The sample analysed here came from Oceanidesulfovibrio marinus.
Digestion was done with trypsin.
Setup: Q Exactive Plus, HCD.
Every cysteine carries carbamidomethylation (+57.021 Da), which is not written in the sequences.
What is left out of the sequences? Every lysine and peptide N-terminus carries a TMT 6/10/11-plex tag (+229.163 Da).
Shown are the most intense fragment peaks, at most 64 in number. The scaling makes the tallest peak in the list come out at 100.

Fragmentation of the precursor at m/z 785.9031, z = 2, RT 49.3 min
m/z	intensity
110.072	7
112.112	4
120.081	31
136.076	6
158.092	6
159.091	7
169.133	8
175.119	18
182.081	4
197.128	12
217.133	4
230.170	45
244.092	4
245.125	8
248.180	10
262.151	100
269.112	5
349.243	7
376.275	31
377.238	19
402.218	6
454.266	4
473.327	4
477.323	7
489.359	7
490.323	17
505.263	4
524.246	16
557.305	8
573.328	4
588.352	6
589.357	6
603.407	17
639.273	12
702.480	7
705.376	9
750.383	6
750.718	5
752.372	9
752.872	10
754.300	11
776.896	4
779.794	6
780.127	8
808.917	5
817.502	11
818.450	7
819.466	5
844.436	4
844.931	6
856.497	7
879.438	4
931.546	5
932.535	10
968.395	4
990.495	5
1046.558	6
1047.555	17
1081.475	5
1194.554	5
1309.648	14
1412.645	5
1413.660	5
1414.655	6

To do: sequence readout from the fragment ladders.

Neutral precursor mass: 1569.792 Da, from m/z 785.9031 at charge 2+.

y series read C-terminus first; origin at water plus a proton (19.018):
y1 175.119: +156.101 = R
y2 262.151: +87.032 = S
y4 524.246: +262.095 = maybe D + F, or M + M; order not shown
y5 639.273: +115.027 = D
y6 754.300: +115.027 = D
y8 968.395: +214.095 = maybe D + V; order not shown
y9 1081.475: +113.080 = L/I
y10 1194.554: +113.079 = L/I
Remaining mass between the last y ion and MH+: 376.24 = F with the terminal +229.16

b ladder, starting at 1.007 for a proton, read from the N-terminus:
b1 377.238: +376.231 = F with the terminal +229.16
b2 490.323: +113.085 = L/I
b3 603.407: +113.084 = L/I
b4 702.480: +99.073 = V
b5 817.502: +115.022 = D
b6 932.535: +115.033 = D
b7 1047.555: +115.020 = D
b9 1309.648: +262.093 = maybe D + F, or M + M; order not shown
From the final b ion to the whole peptide (MH+ minus water): 243.14 = maybe R + S; order not shown

That gives FLLVDDD[gap 262.093]SR; these steps do not settle the rest. Leu and Ile weigh the same, so both are written L.

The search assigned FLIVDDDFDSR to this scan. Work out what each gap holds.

FD accounts for the 262.093 gap (calc. 262.095).
Peptide mass: 1569.788 Da (calculated).

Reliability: very high, 99%
Explained peaks: 120.081 is imm F, 158.092 is y1-NH3, 175.119 is y1, 230.170 is intact tag, 245.125 is y2-NH3, 262.151 is y2, 349.243 is a1, 377.238 is b1, 490.323 is b2, 524.246 is y4, 603.407 is b3, 639.273 is y5, 702.480 is b4, 754.300 is y6, 776.896 is parent-H2O 2+, 817.502 is b5, 932.535 is b6, 968.395 is y8, 1047.555 is b7, 1081.475 is y9, 1194.554 is y10, 1309.648 is b9